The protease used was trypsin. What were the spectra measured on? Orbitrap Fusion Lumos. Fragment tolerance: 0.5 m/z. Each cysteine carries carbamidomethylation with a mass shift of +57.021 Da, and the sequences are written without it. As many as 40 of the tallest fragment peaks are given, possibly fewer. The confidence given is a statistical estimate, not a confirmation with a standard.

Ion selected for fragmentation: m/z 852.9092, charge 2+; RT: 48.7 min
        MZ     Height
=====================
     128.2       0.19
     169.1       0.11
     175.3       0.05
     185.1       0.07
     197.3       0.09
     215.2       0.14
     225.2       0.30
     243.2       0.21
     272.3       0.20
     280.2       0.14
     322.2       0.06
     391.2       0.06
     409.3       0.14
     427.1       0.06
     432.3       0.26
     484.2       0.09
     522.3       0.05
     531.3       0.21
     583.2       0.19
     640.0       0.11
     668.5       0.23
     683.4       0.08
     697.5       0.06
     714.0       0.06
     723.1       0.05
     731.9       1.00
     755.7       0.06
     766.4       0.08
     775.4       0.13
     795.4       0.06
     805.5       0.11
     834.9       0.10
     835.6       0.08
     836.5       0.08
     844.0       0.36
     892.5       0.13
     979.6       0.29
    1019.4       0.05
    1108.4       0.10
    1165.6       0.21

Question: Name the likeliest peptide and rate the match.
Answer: [Acetyl]-LSPSLGESSHHVCPR (90%)

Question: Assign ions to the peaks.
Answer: 175.3 [y1]; 272.3 [y2]; 432.3 [y3]; 531.3 [y4]; 668.5 [y5]; 805.5 [y6]; 892.5 [y7]; 979.6 [y8]; 1108.4 [y9]; 1165.6 [y10]; 583.2 [y10²⁺]; 640.0 [y11²⁺]; 683.4 [y12²⁺]; 731.9 [y13²⁺]; 775.4 [y14²⁺]; 243.2 [b2]; 723.1 [y13-H2O²⁺]; 225.2 [b2-H2O]; 322.2 [b3-H2O]; 409.3 [b4-H2O]; 522.3 [b5-H2O]; 795.4 [b8-H2O]; 1019.4 [b10-H2O]; 128.2 [a1]; 215.2 [a2]; 844.0 [prec-H2O²⁺]

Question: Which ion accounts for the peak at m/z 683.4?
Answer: Ion y12²⁺ is the peak at m/z 683.4: the last 12 residues (SLGESSHHVCPR), charge 2+.

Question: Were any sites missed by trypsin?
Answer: Zero missed sites.